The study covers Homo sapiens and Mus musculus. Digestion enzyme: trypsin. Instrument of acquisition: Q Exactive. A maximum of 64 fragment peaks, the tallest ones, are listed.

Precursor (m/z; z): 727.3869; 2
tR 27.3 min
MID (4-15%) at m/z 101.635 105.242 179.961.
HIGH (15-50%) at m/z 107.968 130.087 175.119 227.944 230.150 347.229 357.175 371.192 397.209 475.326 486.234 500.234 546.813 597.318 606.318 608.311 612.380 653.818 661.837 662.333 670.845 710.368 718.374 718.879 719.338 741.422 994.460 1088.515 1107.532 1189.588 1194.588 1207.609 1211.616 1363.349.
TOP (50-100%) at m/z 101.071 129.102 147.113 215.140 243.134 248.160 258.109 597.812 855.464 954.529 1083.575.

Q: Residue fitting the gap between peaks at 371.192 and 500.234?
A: The spacing comes out at 129.042. That corresponds to glutamate (E), residue mass 129.043.

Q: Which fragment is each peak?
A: 147.113 is y1; 248.160 is y2; 347.229 is y3; 475.326 is y4; 612.380 is y5; 741.422 is y6; 855.464 is y7; 954.529 is y8; 1083.575 is y9; 1211.616 is y10; 606.318 is y10^2+; 670.845 is y11^2+; 243.134 is b2; 371.192 is b3; 500.234 is b4; 1107.532 is b9; 129.102 is y1-H2O; 130.087 is y1-NH3; 230.150 is y2-H2O; 1194.588 is y10-NH3; 597.318 is y10-H2O^2+; 597.812 is y10-NH3^2+; 661.837 is y11-H2O^2+; 662.333 is y11-NH3^2+; 1189.588 is b10-NH3; 215.140 is a2; 718.374 is precursor-H2O^2+; 718.879 is precursor-NH3^2+; 258.109 is EQ internal; 357.175 is QEV internal; 101.071 is immonium Q

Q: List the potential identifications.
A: LEQEVNEHKVTK, 99%

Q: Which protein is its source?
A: Rho-associated protein kinase 1 (ROCK1, Q13464, Homo sapiens), residues 684 to 695 (shared; other genes: 1).